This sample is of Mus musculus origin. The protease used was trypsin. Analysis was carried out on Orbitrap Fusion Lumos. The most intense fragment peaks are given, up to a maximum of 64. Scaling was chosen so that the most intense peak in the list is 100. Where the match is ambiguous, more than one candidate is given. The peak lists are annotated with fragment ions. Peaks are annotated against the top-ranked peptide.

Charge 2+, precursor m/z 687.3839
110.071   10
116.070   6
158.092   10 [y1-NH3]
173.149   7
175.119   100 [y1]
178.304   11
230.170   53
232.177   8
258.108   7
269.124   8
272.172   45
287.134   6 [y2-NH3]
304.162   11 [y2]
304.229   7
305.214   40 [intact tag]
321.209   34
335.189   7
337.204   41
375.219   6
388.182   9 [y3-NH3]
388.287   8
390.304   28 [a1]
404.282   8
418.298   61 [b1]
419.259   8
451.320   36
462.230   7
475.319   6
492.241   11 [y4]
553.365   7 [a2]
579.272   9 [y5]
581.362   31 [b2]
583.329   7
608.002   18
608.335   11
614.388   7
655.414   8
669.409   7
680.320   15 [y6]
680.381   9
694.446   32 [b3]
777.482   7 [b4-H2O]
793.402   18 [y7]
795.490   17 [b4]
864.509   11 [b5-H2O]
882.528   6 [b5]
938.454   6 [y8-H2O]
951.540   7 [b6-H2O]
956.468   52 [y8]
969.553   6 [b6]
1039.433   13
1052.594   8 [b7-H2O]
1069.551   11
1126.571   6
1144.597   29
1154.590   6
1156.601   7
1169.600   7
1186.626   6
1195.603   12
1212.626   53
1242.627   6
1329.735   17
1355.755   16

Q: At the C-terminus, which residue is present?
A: R (arginine).

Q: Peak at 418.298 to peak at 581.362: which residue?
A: The residue mass of tyrosine (Y) is 163.063, which matches the gap of 163.064.

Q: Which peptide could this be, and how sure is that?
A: (tmtpro)-LYLTSSTER (confidence 0.99)

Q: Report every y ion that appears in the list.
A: y1, y2, y4, y5, y6, y7 and y8.

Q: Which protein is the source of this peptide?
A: Disintegrin and metalloproteinase domain-containing protein 17 (Adam17, Q9Z0F8), residues 81 to 89.

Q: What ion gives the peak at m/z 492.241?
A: At m/z 492.241 the ion is y4, which denotes the last 4 residues (STER), charge 1+.

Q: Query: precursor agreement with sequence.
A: The error is +0.7 ppm, given a calculated m/z of 687.3834.